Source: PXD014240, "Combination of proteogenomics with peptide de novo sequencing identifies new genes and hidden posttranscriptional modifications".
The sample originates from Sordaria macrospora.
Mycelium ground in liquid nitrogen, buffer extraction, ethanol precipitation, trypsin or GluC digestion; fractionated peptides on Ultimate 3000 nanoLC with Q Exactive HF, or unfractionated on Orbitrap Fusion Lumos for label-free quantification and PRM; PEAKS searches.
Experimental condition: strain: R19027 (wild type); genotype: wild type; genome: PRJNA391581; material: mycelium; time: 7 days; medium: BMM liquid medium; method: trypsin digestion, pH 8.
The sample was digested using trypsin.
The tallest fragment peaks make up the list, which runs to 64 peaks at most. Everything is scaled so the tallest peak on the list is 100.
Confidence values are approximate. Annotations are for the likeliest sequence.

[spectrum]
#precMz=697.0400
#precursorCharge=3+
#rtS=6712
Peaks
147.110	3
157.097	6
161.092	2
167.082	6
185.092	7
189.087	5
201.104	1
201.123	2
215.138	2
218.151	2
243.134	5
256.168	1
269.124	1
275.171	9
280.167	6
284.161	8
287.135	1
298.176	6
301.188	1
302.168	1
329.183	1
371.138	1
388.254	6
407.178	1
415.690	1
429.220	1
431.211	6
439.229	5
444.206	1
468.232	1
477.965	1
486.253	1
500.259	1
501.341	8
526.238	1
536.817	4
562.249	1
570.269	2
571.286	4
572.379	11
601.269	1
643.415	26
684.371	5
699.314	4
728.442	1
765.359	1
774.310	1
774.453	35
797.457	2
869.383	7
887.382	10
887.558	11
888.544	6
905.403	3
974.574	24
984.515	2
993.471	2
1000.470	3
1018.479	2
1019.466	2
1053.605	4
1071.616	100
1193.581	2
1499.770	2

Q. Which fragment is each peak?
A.
| m/z | ion |
|---|---|
| 218.151 | y2 +AK |
| 275.171 | y3 +G |
| 388.254 | y4 +L |
| 501.341 | y5 +L |
| 572.379 | y6 +A |
| 643.415 | y7 +A |
| 774.453 | y8 +M |
| 974.574 | y10 +SL |
| 1071.616 | y11 +P |
| 189.087 | b2 +ST |
| 302.168 | b3 +I |
| 431.211 | b4 +E |
| 562.249 | b5 +M |
| 905.403 | b10 |
| 1018.479 | b11 +L |
| 201.123 | y2-NH3 |
| 1053.605 | y11-H2O |
| 284.161 | b3-H2O |
| 601.269 | b6-H2O |
| 887.382 | b10-H2O |
| 1000.470 | b11-H2O |
| 161.092 | a2 |
| 157.097 | internal-PS-CO |
| 167.082 | internal-PS-H2O |
| 185.092 | internal-PS |
| 215.138 | internal-TI |
| 243.134 | internal-IE |
| 256.168 | internal-AAL |
| 280.167 | internal-LPS-H2O |
| 287.135 | internal-GAGT |
| 298.176 | internal-LPS |
| 329.183 | internal-GTGL |
| 571.286 | internal-PSLMAA |

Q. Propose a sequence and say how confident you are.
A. STIEMGAGTGLPSLMAALLGAK [99%]

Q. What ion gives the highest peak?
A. The ion y11 gives the peak at m/z 1071.616; it corresponds to the last 11 residues (PSLMAALLGAK), charge 1+.

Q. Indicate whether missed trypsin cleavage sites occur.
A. No.

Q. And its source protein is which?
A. Nicotinamide N-methyltransferase (SMACR_02565, A0A8S8ZHA8), residues 131 to 152.

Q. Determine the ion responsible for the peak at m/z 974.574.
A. Assignment for m/z 974.574: y10, i.e. the last 10 residues (SLMAALLGAK), charge 1+.